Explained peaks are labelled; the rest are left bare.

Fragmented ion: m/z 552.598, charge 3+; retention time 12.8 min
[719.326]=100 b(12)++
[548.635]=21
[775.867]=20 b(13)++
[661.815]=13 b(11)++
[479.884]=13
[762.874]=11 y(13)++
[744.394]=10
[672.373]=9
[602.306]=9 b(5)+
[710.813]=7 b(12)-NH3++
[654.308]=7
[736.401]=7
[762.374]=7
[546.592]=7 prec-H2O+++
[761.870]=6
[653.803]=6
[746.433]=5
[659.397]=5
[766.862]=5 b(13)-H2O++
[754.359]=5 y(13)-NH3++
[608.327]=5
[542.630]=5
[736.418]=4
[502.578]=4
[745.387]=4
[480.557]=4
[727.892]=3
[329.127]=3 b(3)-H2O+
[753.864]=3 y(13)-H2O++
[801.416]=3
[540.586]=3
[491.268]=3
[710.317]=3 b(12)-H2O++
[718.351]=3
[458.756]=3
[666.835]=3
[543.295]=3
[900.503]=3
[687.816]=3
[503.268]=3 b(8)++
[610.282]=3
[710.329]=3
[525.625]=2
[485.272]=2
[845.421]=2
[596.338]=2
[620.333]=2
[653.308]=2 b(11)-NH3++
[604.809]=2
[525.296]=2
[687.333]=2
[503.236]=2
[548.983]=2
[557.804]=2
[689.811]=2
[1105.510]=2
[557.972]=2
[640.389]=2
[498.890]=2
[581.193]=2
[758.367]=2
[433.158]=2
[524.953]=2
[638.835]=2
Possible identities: {"MSQVRKQFSDDDLS": "highly likely, 90%"}
Mods: none; Formula: C68H110N20O26S; Calculated monoisotopic mass: 1654.7621 Da; Share of listed intensity explained: 49%; Bond coverage: 6 of 13

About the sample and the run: This one is from Mus musculus. Sample details: material: muscle; extract: endogenous peptide extract. These peptides were analyzed without prior protease digestion. The mass spectrometer was timsTOF HT.